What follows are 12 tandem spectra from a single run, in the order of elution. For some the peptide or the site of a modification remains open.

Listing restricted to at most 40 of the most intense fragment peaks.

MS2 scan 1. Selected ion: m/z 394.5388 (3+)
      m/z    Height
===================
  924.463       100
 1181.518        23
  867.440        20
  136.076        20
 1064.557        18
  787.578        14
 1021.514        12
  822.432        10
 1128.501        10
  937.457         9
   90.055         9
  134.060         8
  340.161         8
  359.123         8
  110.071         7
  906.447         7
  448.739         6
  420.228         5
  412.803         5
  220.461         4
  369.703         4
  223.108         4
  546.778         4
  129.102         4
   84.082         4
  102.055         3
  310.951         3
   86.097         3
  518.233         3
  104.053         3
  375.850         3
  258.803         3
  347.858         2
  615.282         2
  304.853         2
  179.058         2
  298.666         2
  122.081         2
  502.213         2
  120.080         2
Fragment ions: y_1 (90.055) | b_5^2 (298.666) | b_7^2 (369.703) | b_8 (867.440) | b_9 (924.463) | b_10 (1021.514) | b_11^2 (546.778) | b_9-H2O (906.447) | immonium E (102.055)
Peptide call: RPRGEAAEGPAA
Conf.: highly likely
Precursor mass error: -0.3 ppm
Bond coverage: 6 of 11
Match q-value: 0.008

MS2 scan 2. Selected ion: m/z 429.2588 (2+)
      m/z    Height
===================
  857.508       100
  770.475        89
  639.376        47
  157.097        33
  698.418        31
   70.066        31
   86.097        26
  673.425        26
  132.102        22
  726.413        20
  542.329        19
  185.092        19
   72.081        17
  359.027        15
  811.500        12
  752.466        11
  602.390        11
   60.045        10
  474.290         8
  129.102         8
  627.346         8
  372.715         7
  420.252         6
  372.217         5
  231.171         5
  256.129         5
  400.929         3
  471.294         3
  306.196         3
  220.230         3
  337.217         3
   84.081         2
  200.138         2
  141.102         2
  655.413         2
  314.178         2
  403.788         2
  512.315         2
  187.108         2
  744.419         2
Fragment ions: y_1 (132.102) | y_2 (231.171) | y_4 (474.290) | y_5 (602.390) | y_6 (673.425) | y_6^2 (337.217) | y_7 (770.475) | b_2 (185.092) | b_3 (256.129) | b_5 (512.315) | b_6 (627.346) | b_6^2 (314.178) | b_7 (726.413) | y_6-H2O (655.413) | y_7-H2O (752.466) | a_1 (60.045) | a_2 (157.097) | a_7 (698.418) | p-H2O^2 (420.252) | p (857.508) | AK internal (200.138) | KKDV internal (471.294) | immonium P (70.066) | immonium V (72.081) | immonium K-NH3 (84.081) | immonium L/I (86.097)
Peptide call: SPAKKDVL
Conf.: highly likely
Other possibilities: SPAKDKVL (less likely)
More than one peptide fits the precursor and some of the fragments.
Precursor mass error: +1.4 ppm
Bond coverage: 7 of 7
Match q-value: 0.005

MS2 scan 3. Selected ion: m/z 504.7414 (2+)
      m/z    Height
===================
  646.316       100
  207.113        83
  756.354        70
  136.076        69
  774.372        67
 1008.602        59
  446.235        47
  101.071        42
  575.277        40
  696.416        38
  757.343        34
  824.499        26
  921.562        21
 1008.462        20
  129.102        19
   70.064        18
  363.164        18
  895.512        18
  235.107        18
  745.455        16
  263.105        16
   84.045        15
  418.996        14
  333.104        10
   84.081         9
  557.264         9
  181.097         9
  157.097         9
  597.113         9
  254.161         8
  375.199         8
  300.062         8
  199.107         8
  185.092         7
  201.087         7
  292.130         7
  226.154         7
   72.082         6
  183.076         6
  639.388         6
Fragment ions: y_3 (375.199) | y_4 (446.235) | y_5 (575.277) | y_6 (646.316) | y_7 (774.372) | b_2 (235.107) | b_3 (363.164) | y_2-H2O (201.087) | y_5-H2O (557.264) | y_7-H2O (756.354) | y_7-NH3 (757.343) | a_2 (207.113) | YQ internal (292.130) | immonium E-H2O (84.045) | immonium Q (101.071) | immonium Y (136.076)
Peptide call: AYQAEAREA
Conf.: highly likely
Precursor mass error: +1.0 ppm
Bond coverage: 5 of 8
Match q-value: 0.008

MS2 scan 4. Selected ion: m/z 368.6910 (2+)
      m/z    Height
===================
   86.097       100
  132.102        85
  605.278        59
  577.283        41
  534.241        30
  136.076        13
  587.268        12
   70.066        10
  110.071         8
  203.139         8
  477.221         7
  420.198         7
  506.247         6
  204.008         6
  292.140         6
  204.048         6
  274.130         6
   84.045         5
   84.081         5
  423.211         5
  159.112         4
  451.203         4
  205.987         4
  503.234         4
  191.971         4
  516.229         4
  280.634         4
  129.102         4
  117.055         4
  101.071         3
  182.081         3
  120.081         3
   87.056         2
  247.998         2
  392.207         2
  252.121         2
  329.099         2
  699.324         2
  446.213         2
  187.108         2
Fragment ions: y_1 (132.102) | y_2 (203.139) | b_5 (477.221) | b_6 (534.241) | b_7 (605.278) | b_6-H2O (516.229) | b_7-H2O (587.268) | a_1 (101.071) | a_6 (506.247) | a_7 (577.283) | immonium P (70.066) | immonium Q-NH3 (84.045) | immonium L/I (86.097) | immonium H (110.071)
Peptide call: QHGGPGAL
Conf.: about even

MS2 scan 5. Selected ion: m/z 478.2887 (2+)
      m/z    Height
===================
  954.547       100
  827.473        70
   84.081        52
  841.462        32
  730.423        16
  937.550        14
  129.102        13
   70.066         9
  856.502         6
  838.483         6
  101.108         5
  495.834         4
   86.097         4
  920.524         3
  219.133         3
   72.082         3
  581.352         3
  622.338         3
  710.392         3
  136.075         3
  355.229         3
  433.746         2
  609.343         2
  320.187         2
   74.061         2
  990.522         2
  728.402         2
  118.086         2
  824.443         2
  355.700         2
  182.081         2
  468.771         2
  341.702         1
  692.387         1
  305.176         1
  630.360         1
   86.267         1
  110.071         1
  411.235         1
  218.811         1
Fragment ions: y_1 (118.086) | y_2 (219.133) | y_7 (730.423) | y_8 (827.473) | b_8 (838.483) | b_8-NH3^2 (411.235) | a_1 (101.108) | PGARNI internal (609.343) | immonium P (70.066) | immonium V (72.082) | immonium T (74.061) | immonium K-NH3 (84.081) | immonium L/I (86.097)
Peptide call: KPGARNITV
Conf.: about even
Other possibilities: KPANIRGTV (less likely); KPQGTVARV (less likely)
More than one peptide fits the precursor and some of the fragments.

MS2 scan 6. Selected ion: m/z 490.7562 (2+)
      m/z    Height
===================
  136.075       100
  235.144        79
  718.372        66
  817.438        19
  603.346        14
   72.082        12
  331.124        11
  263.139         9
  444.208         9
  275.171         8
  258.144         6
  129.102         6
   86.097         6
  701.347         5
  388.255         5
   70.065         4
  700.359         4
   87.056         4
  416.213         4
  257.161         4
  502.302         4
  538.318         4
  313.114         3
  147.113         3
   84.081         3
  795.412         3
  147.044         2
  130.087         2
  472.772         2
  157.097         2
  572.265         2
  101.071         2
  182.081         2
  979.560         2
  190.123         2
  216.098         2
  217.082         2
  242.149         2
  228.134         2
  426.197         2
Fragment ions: y_1 (147.113) | y_2 (275.171) | y_3 (388.255) | y_4 (502.302) | y_5 (603.346) | y_6 (718.372) | y_7 (817.438) | b_2 (263.139) | y_1-H2O (129.102) | y_1-NH3 (130.087) | y_2-H2O (257.161) | y_2-NH3 (258.144) | y_6-H2O (700.359) | y_6-NH3 (701.347) | a_2 (235.144) | TN internal (216.098) | DT internal (217.082) | NL internal (228.134) | LQ internal (242.149) | DTN-H2O internal (313.114) | DTN internal (331.124) | DTNL internal (444.208) | immonium V (72.082) | immonium K-NH3 (84.081) | immonium L/I (86.097) | immonium N (87.056) | immonium Q (101.071) | immonium Y (136.075)
Peptide call: YVDTNLQK
Conf.: almost certain
Precursor mass error: +0.4 ppm
Bond coverage: 7 of 7
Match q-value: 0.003

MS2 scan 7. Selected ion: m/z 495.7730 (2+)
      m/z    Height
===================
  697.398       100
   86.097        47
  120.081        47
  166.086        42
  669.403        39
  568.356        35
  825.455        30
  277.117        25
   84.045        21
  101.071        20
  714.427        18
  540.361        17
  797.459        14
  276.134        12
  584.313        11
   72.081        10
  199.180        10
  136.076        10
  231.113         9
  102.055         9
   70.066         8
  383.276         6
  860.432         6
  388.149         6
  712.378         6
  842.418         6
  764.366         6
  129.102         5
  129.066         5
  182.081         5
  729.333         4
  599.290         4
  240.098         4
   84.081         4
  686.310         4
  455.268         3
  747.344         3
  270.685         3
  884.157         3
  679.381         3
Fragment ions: y_1 (166.086) | y_7 (764.366) | b_3 (383.276) | b_6 (568.356) | b_7 (697.398) | b_8 (825.455) | y_2-H2O (276.134) | y_2-NH3 (277.117) | y_7-NH3 (747.344) | y_8-NH3 (860.432) | b_7-H2O (679.381) | a_2 (199.180) | a_6 (540.361) | a_7 (669.403) | a_8 (797.459) | GA internal (129.066) | immonium E-H2O (84.045) | immonium L/I (86.097) | immonium Q (101.071) | immonium E (102.055) | immonium F (120.081)
Peptide call: ILRGGAEQF
Conf.: highly likely
Precursor mass error: +2.0 ppm
Bond coverage: 5 of 8
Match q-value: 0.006

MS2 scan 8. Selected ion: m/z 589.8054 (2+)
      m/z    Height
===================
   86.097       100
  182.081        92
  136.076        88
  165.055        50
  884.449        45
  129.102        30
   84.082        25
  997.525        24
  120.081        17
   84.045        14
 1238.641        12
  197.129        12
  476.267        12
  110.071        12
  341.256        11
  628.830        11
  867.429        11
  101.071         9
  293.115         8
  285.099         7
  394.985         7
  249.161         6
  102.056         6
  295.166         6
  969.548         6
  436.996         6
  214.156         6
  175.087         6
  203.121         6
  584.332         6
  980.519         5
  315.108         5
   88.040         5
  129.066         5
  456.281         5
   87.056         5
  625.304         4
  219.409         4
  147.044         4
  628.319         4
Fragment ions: no ion series assigned
Peptide call: no peptide assigned

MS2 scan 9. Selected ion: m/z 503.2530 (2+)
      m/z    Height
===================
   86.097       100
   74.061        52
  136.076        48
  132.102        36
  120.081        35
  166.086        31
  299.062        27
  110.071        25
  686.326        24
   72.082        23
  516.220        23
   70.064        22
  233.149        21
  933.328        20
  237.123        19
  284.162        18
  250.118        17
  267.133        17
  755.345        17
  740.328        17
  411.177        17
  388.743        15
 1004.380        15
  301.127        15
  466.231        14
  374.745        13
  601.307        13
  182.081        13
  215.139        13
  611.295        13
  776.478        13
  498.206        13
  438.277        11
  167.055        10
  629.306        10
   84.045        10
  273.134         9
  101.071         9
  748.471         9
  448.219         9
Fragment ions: y_1 (132.102) | y_2 (233.149) | b_2 (301.127) | b_4 (516.220) | b_5 (629.306) | b_6 (686.326) | y_2-H2O (215.139) | b_3-H2O (411.177) | b_4-H2O (498.206) | b_5-H2O (611.295) | b_7-H2O (755.345) | a_2 (273.134) | a_5 (601.307) | immonium T (74.061) | immonium Q-NH3 (84.045) | immonium L/I (86.097) | immonium Q (101.071) | immonium H (110.071) | immonium Y (136.076)
Peptide call: HYQSIGSTL
Conf.: almost certain
Precursor mass error: -1.3 ppm
Bond coverage: 6 of 8
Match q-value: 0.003

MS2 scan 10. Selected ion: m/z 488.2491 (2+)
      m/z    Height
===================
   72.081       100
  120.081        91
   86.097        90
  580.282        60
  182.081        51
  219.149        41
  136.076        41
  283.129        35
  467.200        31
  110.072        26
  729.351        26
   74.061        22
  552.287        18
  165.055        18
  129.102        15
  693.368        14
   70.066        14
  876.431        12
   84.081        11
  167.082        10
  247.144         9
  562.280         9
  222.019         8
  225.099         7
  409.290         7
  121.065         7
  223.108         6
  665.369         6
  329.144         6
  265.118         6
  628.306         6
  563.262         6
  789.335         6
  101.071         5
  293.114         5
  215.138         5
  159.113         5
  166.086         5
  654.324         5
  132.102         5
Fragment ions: y_1 (182.081) | y_2 (283.129) | b_2 (225.099) | b_5 (467.200) | b_6 (580.282) | b_7 (693.368) | y_2-H2O (265.118) | b_6-NH3 (563.262) | a_6 (552.287) | a_7 (665.369) | LT internal (215.138) | immonium T (74.061) | immonium L/I (86.097) | immonium H (110.072) | immonium Y (136.076)
Peptide call: HSGANLLTY
Conf.: highly likely
Precursor mass error: +1.5 ppm
Bond coverage: 5 of 8
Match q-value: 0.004

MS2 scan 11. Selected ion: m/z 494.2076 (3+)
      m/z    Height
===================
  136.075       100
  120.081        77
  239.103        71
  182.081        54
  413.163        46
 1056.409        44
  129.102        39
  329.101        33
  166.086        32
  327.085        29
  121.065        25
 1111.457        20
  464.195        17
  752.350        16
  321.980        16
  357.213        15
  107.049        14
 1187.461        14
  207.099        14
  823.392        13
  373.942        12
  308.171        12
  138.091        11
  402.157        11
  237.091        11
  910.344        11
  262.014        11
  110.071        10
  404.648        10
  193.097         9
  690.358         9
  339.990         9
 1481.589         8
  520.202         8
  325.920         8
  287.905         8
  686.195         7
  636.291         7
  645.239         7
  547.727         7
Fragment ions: no ion series assigned
Peptide call: unidentified

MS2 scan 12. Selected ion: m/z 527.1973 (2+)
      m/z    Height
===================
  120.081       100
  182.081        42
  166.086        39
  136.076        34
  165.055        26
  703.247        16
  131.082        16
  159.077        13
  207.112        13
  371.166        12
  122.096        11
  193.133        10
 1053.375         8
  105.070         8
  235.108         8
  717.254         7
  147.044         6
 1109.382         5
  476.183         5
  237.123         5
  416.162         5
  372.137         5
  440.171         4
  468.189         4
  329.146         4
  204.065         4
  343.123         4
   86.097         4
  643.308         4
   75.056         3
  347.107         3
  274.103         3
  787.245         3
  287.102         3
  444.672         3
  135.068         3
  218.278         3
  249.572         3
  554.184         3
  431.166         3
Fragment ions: no ion series assigned
Peptide call: no confident match

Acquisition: Sample from Homo sapiens. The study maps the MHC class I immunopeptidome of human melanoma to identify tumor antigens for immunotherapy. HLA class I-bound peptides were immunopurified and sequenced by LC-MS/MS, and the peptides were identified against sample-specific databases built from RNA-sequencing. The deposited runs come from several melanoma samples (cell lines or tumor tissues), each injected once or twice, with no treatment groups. Sample details: extract: MHC class I immunoprecipitated peptides. Prep note: protease digestion skipped. Acquisition was done on orbitrap.